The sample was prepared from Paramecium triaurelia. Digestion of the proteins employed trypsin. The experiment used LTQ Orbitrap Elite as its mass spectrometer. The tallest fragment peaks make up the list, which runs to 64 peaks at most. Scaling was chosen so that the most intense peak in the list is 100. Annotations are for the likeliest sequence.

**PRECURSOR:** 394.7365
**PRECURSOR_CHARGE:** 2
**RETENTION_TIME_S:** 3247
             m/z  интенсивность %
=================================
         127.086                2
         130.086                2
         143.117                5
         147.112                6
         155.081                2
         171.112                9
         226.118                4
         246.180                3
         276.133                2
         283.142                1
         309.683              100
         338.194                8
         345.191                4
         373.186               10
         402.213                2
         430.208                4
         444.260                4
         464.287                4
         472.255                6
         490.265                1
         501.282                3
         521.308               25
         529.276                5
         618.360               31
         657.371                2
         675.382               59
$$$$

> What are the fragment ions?
147.112 y1 +K, 246.180 y2 +V, 464.287 y4 +AF, 521.308 y5 +G, 618.360 y6 +P, 309.683 y6 2+, 675.382 y7 +G, 338.194 y7 2+, 171.112 b2 +LG, 130.086 y1-NH3, 143.117 a2, 127.086 internal-GP-CO, 155.081 internal-GP, 226.118 internal-PGA, 276.133 internal-GAF, 283.142 internal-GPGA, 373.186 internal-PGAF, 472.255 internal-PGAFV

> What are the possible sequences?
LGPGAFVK, 99%

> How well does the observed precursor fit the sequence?
The computed m/z is 394.7369; the error is therefore -1.0 ppm.

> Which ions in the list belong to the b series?
b2.